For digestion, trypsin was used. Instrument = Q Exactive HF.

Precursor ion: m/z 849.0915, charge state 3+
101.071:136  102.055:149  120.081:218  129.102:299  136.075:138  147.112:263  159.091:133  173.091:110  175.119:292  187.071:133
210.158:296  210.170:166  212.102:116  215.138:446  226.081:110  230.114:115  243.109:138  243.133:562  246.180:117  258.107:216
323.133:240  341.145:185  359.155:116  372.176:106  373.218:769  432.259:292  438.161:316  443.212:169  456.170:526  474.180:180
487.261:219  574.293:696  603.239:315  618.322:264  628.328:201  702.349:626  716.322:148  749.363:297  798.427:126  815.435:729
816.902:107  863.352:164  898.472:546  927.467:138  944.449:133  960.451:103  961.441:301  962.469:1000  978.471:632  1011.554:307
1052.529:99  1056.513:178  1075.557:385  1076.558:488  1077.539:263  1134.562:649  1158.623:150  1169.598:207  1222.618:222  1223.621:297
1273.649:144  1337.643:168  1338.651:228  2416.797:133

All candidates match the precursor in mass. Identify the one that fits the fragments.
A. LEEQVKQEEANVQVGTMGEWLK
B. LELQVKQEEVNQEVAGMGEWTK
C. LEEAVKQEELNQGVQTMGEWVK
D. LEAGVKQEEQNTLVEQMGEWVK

The answer is LEEAVKQEELNQGVQTMGEWVK, option C. In terms of matched b and y ions, the counts are 3 for A, 4 for B, 15 for C and 6 for D.

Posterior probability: 99%
Assigned peaks:
ion	m/z
y1 +K	147.112
y2 +V	246.180
y3 +W	432.259
y5 +GE	618.322
y6 +M	749.363
y8 +QT	978.471
y9 +V	1077.539
y10 +G	1134.562
b2 +LE	243.133
b3 +E	372.176
b4 +A	443.212
b7 +VKQ	798.427
b8 +E	927.467
b9 +E	1056.513
b10 +L	1169.598
y1-H2O	129.102
y8-H2O	960.451
y8-NH3	961.441
a2	215.138
Imm-Q	101.071
Imm-E	102.055
Imm-W	159.091